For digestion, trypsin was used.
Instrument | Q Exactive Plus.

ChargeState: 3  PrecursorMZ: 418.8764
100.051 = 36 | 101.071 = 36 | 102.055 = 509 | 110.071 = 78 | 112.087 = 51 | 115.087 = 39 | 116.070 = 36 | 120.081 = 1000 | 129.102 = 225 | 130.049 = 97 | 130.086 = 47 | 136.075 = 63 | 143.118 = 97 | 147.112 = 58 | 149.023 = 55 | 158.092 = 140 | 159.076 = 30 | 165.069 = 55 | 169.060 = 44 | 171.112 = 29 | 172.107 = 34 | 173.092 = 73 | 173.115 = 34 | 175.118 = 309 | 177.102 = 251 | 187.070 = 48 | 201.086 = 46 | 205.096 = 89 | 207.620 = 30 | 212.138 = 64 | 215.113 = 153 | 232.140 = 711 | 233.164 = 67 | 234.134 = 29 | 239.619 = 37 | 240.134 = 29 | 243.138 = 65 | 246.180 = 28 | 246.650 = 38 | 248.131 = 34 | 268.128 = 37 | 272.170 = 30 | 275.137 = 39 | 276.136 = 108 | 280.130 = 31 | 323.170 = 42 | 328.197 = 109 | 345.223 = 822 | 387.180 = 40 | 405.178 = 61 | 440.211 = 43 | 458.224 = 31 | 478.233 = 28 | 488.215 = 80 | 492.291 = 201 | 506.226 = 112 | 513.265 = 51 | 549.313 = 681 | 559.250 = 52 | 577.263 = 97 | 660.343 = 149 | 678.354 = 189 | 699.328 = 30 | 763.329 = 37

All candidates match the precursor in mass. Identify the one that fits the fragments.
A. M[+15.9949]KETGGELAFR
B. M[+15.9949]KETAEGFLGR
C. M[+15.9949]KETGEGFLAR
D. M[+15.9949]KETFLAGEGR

Option B. Number of matched b and y ions: 4 for A, 13 for B, 4 for C and 5 for D.

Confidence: 0.98
Matched peaks: 102.055 = immonium E; 112.087 = immonium R-NH3; 120.081 = immonium F; 143.118 = LG-CO internal; 158.092 = y1-NH3+; 159.076 = EG-CO internal; 169.060 = EG-H2O internal; 171.112 = LG internal; 173.092 = TA internal; 173.115 = y3++; 175.118 = y1+; 177.102 = GF-CO internal; 187.070 = EG internal; 201.086 = AE internal; 205.096 = GF internal; 212.138 = b2-CH4SO+; 215.113 = y2-NH3+; 232.140 = y2+; 246.650 = y4++; 276.136 = b2+; 280.130 = b5-H2O++; 328.197 = y3-NH3+; 345.223 = y3+; 405.178 = b3+; 478.233 = a4+; 488.215 = b4-H2O+; 492.291 = y4+; 506.226 = b4+; 513.265 = b5-CH4SO+; 549.313 = y5+; 559.250 = b5-H2O+; 577.263 = b5+; 660.343 = y6-H2O+; 678.354 = y6+; 699.328 = b7-CH4SO+; 763.329 = b7+